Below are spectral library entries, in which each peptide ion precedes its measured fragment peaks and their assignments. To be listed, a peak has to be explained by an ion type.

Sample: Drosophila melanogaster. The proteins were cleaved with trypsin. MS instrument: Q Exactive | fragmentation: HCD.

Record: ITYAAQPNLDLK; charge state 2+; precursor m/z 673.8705
101.071 171 imm. Q
115.087 42 int(AA-CO)
129.102 185 y1-H2O
130.087 105 y1-NH3
136.076 943 imm. Y
143.081 104 int(AA)
147.113 196 y1
187.144 482 a2
197.129 233 b2-H2O
200.103 91 int(AQ)
200.139 76 int(NL-CO)
207.113 256 int(YA-CO)
212.103 148 int(PN)
215.139 293 b2
228.134 206 int(NL)
235.107 284 int(YA)
237.123 199 int(TY-CO)
260.197 183 y2
265.117 126 int(TY)
271.139 46 int(AAQ)
306.145 92 int(YAA)
318.145 43 int(TYA-H2O)
325.186 113 int(PNL)
336.155 156 int(TYA)
343.161 42 int(NLD)
360.192 238 b3-H2O
375.221 90 y3
378.202 50 b3
407.191 75 int(TYAA)
434.203 52 int(YAAQ)
440.213 403 int(PNLD)
449.238 39 b4
488.308 85 y4
553.295 100 int(PNLDL)
602.357 50 y5
681.385 47 y6-H2O
682.380 61 y6-NH3
699.404 999 y6
809.460 88 y7-H2O
810.437 229 y7-NH3
881.471 38 y8-NH3
898.500 274 y8
969.538 274 y9
1132.601 169 y10
How sure: 99%

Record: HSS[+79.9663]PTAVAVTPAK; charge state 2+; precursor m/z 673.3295
110.072 769 imm. H
129.102 265 y1-H2O
130.086 152 y1-NH3
141.102 82 int(PA-CO)
143.118 128 int(AV-CO)
147.113 352 y1
169.097 120 int(PA)
171.113 34 int(AV)
197.103 50 a2
199.108 53 int(PT)
201.124 31 y2-NH3
207.088 166 b2-H2O
218.150 164 y2
225.098 422 b2
252.135 31 int(PTA-H2O)
270.145 66 int(PTA)
294.119 244 b3-H3PO4
297.191 68 y3-H2O
315.202 999 y3
341.219 38 int(AVAV)
369.212 55 int(PTAV)
380.655 34 b7²⁺
392.096 104 b3
398.240 51 y4-H2O
416.173 42 b8²⁺
416.250 295 y4
440.251 70 int(PTAVA)
515.318 79 y5
539.320 53 int(PTAVAV)
572.184 62 b5-H2O
586.356 129 y6
643.221 72 b6-H2O
661.233 57 b6
662.324 45 b7-H3PO4
664.327 105 parent-H2O²⁺
685.425 43 y7
732.303 31 a7
742.287 33 b7-H2O
756.459 40 y8
760.299 142 b7
831.340 171 b8
930.412 60 b9
933.480 45 b10-H3PO4
936.549 31 y10-H2O
954.561 288 y10
1013.445 166 b10-H2O
1023.581 119 y11-H3PO4
1110.608 60 y12-H3PO4
1121.568 33 y11
How sure: 99%